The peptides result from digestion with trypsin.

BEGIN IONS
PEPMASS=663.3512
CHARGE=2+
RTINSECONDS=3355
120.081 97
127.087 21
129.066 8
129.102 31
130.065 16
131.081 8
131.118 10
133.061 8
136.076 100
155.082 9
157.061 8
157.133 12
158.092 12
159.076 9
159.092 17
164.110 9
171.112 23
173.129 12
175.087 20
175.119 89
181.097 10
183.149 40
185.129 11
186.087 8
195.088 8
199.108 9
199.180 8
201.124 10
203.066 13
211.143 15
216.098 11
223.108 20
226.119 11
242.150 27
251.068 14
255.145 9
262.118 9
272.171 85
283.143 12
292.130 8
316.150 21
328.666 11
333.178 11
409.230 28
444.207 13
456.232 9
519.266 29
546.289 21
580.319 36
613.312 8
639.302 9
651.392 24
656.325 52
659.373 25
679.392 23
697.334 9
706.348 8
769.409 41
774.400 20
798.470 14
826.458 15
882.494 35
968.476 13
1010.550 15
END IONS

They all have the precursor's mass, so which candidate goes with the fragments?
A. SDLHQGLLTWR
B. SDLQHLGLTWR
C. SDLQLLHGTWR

Choose C, SDLQLLHGTWR. Matched ions (b and y): 4 for A, 6 for B and 10 for C.

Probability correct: 0.99
Labelled peaks: y1-NH3 (158.092), W immonium (159.092), y1 (175.119), b2 (203.066), b3 (316.150), y5 2+ (328.666), b4 (444.207), y4 (519.266), y5-NH3 (639.302), y5 (656.325), y6 (769.409), y7 (882.494), y8 (1010.550)